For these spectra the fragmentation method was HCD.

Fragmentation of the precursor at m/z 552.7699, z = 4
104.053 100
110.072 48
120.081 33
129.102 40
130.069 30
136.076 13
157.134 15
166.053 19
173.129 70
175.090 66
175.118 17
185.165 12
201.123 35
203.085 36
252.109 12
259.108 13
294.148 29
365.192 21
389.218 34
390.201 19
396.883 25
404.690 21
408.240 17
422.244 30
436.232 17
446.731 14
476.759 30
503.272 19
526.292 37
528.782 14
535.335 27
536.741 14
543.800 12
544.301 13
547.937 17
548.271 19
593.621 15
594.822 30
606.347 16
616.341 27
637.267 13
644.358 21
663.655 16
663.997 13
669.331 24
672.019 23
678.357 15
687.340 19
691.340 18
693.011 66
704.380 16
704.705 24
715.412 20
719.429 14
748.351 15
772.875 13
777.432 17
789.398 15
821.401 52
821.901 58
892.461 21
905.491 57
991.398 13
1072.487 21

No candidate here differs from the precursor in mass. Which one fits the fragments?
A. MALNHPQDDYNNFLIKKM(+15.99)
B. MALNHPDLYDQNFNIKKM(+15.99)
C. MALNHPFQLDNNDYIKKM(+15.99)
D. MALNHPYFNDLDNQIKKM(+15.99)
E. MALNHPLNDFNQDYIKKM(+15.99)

D
Matched b and y ions: 11 for A, 11 for B, 11 for C, 16 for D and 11 for E.

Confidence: high, 99%
Identified fragments:
| m/z | ion |
|---|---|
| 104.053 | imm. M |
| 110.072 | imm. H |
| 120.081 | imm. F |
| 136.076 | imm. Y |
| 166.053 | y1 |
| 175.090 | a2 |
| 203.085 | b2 |
| 252.109 | internal NH |
| 294.148 | y2 |
| 365.192 | internal LNH |
| 389.218 | y6^2+ |
| 422.244 | y3 |
| 436.232 | internal ALNH |
| 446.731 | y7^2+ |
| 503.272 | y8^2+ |
| 547.937 | y13^3+ |
| 548.271 | parent-H2O^4+ |
| 593.621 | y14^3+ |
| 669.331 | y16^3+ |
| 691.340 | y11^2+ |
| 693.011 | y17^3+ |
| 772.875 | y12^2+ |
| 777.432 | y6 |
| 789.398 | y13-CH4SO^2+ |
| 821.401 | y13^2+ |
| 821.901 | y13^2+ M+1 |
| 892.461 | y7 |